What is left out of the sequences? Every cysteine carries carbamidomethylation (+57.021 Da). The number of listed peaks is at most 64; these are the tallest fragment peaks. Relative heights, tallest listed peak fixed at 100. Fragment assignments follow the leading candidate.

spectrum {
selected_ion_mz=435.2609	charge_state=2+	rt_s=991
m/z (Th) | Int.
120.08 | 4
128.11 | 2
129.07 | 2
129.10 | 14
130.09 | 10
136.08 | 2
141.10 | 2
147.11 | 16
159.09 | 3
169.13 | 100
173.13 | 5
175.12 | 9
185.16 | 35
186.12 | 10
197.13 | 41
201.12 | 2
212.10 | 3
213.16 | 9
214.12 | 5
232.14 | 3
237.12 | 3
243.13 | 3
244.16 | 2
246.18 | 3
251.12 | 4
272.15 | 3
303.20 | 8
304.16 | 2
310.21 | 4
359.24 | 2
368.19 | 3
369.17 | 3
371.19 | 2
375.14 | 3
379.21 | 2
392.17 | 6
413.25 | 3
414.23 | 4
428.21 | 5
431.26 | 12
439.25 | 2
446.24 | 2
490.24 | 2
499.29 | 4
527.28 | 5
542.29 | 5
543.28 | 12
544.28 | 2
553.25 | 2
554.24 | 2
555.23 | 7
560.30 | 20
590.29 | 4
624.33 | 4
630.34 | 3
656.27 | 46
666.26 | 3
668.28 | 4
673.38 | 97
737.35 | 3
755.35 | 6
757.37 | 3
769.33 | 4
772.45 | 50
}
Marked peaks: y1 +K = 147.11; y2 +V = 246.18; y3 +G = 303.20; y4 +Q = 431.26; y5 +E = 560.30; y6 +I = 673.38; y7 +V = 772.45; b2 +PV = 197.13; b3 +I = 310.21; b4 +E = 439.25; b6 +QG = 624.33; y1-H2O = 129.10; y1-NH3 = 130.09; y4-H2O = 413.25; y4-NH3 = 414.23; y5-H2O = 542.29; a2 = 169.13; internal VI-CO = 185.16; internal VI = 213.16; internal IE = 243.13; internal IEQ = 371.19; internal IEQG = 428.21
Sequence: PVIEQGVK
ID confidence: very likely, 90%
Mods: none
Molecular formula: C39H68N10O12
Theoretical neutral mass: 868.5018 Da
Precursor error: +6.2 ppm
Precursor neutral mass: 868.507 Da
Stretches of unproven order: none

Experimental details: Taxon: Caenorhabditis elegans. Experimental condition: material: embryos; treatment: heat stress (26 °C); extract: GFP-Trap immunoprecipitation. Digestion protease: trypsin. Spectra were recorded on Orbitrap Exploris 480 using HCD fragmentation.